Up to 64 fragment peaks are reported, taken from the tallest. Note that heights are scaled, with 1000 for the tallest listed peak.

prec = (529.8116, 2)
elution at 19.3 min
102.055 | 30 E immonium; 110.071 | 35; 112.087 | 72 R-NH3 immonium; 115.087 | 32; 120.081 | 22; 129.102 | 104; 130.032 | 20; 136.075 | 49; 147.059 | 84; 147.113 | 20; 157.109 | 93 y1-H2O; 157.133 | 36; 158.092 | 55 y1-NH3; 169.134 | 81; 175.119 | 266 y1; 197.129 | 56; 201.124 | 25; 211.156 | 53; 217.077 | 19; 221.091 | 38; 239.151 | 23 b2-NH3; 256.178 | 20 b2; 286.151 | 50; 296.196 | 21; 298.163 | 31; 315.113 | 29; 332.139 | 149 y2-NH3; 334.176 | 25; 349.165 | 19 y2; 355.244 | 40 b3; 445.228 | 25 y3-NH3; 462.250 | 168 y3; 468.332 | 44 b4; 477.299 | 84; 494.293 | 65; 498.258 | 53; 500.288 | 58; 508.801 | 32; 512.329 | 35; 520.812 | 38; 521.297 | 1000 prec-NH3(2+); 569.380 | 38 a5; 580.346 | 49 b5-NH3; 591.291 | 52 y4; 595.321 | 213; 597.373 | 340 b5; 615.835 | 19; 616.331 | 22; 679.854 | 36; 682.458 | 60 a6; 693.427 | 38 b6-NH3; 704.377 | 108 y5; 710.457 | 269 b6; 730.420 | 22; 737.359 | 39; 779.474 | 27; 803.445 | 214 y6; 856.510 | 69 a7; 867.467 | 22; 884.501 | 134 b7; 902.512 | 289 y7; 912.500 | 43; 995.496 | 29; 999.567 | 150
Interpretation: RVVLEIC[Propionamide]R (90%)
Elemental formula: C45H83N15O12S
Calculated monoisotopic mass: 1057.6066 Da
Precursor error: +1.9 ppm
Protein match: Branched-chain-amino-acid aminotransferase (ilvE, B2UQ25)
Residues: 212-219
Organism: Akkermansia muciniphila
Neutral mass: 1057.609 Da

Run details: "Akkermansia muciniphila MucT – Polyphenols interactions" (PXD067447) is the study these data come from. Material from Akkermansia muciniphila ATCC BAA-835 was analysed. Sample details: strain: MucT (ATCC BAA-835); material: cells; medium: basal medium; treatment: vehicle control; time: 21 h. Enzymatic digestion was performed using trypsin. MS instrument: Orbitrap Exploris 480 | fragmentation: HCD.